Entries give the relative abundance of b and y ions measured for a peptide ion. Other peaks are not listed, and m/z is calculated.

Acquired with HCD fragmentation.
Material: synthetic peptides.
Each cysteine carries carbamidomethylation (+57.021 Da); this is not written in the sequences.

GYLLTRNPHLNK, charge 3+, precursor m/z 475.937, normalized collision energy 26
818.45, 50 "b7+"
640.35, 30 "b11++"
608.35, 30 "y5+"
603.36, 999 "y10++"
583.33, 20 "b10++"
546.82, 659 "y9++"
526.79, 20 "b9++"
511.30, 30 "y4+"
490.28, 250 "y8++"
439.75, 30 "y7++"
374.24, 60 "y3+"
334.18, 120 "b3+"
304.68, 50 "y5++"
261.16, 80 "y2+"
221.09, 200 "b2+"
147.11, 60 "y1+"

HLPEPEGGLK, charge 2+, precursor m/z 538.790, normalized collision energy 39
939.51, 30 "y9+"
826.43, 460 "y8+"
817.38, 20 "b8+"
729.38, 60 "y7+"
600.34, 999 "y6+"
503.28, 80 "y5+"
477.25, 20 "b4+"
413.72, 20 "y8++"
374.24, 350 "y4+"
317.22, 60 "y3+"
260.20, 40 "y2+"
251.15, 859 "b2+"
147.11, 110 "y1+"

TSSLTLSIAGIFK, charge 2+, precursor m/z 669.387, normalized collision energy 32
1236.72, 50 "y12+"
1149.69, 350 "y11+"
1062.66, 200 "y10+"
949.57, 819 "y9+"
848.52, 549 "y8+"
735.44, 999 "y7+"
690.37, 20 "b7+"
648.41, 410 "y6+"
603.33, 40 "b6+"
535.32, 450 "y5+"
490.25, 70 "b5+"
464.29, 270 "y4+"
407.27, 70 "y3+"
389.20, 70 "b4+"
294.18, 420 "y2+"
276.12, 150 "b3+"
189.09, 260 "b2+"
147.11, 120 "y1+"

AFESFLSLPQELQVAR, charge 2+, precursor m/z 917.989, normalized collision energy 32
1616.86, 10 "y14+"
1487.82, 40 "y13+"
1400.79, 50 "y12+"
1253.72, 190 "y11+"
1140.64, 410 "y10+"
1053.61, 160 "y9+"
940.52, 999 "y8+"
843.47, 20 "y7+"
715.41, 20 "y6+"
586.37, 50 "y5+"
582.26, 30 "b5+"
473.28, 30 "y4+"
470.76, 20 "y8++"
435.19, 40 "b4+"
348.16, 30 "b3+"
345.22, 20 "y3+"
246.16, 30 "y2+"
219.11, 100 "b2+"
175.12, 30 "y1+"